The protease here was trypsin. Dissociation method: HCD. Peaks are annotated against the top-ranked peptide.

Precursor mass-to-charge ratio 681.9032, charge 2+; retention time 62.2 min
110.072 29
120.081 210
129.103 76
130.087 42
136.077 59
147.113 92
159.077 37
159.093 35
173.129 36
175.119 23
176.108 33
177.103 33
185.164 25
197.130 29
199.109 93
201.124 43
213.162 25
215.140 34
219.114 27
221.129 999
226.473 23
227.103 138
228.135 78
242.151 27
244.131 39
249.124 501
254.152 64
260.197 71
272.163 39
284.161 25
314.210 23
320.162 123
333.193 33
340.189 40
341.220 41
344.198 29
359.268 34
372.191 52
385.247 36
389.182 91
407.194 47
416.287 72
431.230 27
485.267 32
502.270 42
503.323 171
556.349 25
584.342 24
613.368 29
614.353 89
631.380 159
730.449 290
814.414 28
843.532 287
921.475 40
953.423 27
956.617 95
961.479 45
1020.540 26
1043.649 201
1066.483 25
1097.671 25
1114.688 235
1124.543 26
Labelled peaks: 147.11 y1 +K; 260.20 y2 +L; 359.27 y3 +V; 416.29 y4 +G; 503.32 y5 +S; 631.38 y6 +Q; 730.45 y7 +V; 843.53 y8 +L; 956.62 y9 +L; 1043.65 y10 +S; 1114.69 y11 +A; 249.12 b2 +TF; 320.16 b3 +A; 407.19 b4 +S; 129.10 y1-H2O; 130.09 y1-NH3; 613.37 y6-H2O; 614.35 y6-NH3; 1097.67 y11-NH3; 389.18 b4-H2O; 502.27 b5-H2O; 221.13 a2; 159.08 internal AS; 173.13 internal SL-CO; 185.16 internal LV-CO; 201.12 internal SL; 213.16 internal LV; 219.11 internal FA; 228.14 internal VQ; 244.13 internal SGV; 254.15 internal ASL-H2O; 272.16 internal ASL; 314.21 internal SLL; 341.22 internal LVQ; 372.19 internal VQSG; 385.25 internal ASLL; 120.08 imm F
Putative peptide: TFASLLVQSGVLK - very strong
Modifications: none
Cleavages seen: 11 of 12
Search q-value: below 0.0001
Neutral mass: 1361.792 Da
Residues the ladder does not order: T1-F2